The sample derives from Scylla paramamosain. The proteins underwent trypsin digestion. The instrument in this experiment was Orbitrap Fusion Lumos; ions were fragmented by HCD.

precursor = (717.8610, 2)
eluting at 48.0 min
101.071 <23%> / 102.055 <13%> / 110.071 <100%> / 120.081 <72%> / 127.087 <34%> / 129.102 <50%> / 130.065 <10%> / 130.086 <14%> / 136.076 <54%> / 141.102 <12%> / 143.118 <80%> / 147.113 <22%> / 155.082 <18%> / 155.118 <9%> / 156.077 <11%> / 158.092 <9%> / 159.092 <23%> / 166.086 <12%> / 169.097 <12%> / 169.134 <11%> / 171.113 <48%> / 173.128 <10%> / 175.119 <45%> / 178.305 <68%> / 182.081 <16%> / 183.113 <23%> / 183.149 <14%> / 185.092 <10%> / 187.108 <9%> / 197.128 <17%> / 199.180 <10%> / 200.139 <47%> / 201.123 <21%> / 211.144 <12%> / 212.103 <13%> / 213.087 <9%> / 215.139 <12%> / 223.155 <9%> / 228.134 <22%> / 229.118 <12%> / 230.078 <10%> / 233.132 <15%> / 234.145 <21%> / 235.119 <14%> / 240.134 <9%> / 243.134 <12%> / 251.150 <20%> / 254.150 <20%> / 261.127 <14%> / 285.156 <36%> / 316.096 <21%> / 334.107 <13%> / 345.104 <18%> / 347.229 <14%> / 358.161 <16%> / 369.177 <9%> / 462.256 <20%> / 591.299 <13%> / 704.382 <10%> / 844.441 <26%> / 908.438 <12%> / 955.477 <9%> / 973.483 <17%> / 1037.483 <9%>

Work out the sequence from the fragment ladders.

In neutral form, the 2+ precursor at m/z 717.8610 has a mass of 1433.707 Da.

The y-ion series, read from the C-terminus, with a start of 19.018 (water plus a proton):
y1 147.113: +128.095 = K
y2 234.145: +87.032 = S
y3 347.229: +113.084 = L/I
y4 462.256: +115.027 = D
y5 591.299: +129.043 = E
y6 704.382: +113.083 = L/I
y8 908.438: +204.056 = possibly C + T, or G + M(+15.99) (order not shown)
y9 1037.483: +129.045 = E
Final y -> MH+: 397.23 = a gap that this step does not resolve

b ions in order from the N-terminus, measured from a proton (1.007):
b2 171.113: +170.106 = possibly A + V, or G + L/I (order not shown)
b3 285.156: +114.043 = N

Between the cleavages of b 285.156 and y 1037.483, by the precursor mass: 113.08 = L/I

Reading, N- to C-terminus: [170.106 Da]NLE[204.056 Da]LEDLSK (unresolved stretches are given as masses). Read L as L or I.

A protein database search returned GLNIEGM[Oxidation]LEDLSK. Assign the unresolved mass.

170.106 Da is GL, whose residues add up to 170.106.
204.056 Da is GM[Oxidation], whose residues add up to 204.057.
Peptide mass: 1433.707 Da (calculated).

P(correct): 99%
Fragment matches:
143.118,a2+
129.102,y1-H2O+
171.113,b2+
285.156,b3+
844.441,y8-CH4SO+
147.113,y1+
234.145,y2+
316.096,internal-EGM[Oxidation]-H2O
462.256,y4+
973.483,y9-CH4SO+
358.161,internal-LED
130.086,y1-NH3+
347.229,y3+
334.107,internal-EGM[Oxidation]
591.299,y5+
102.055,imm E
908.438,y8+
704.382,y6+
1037.483,y9+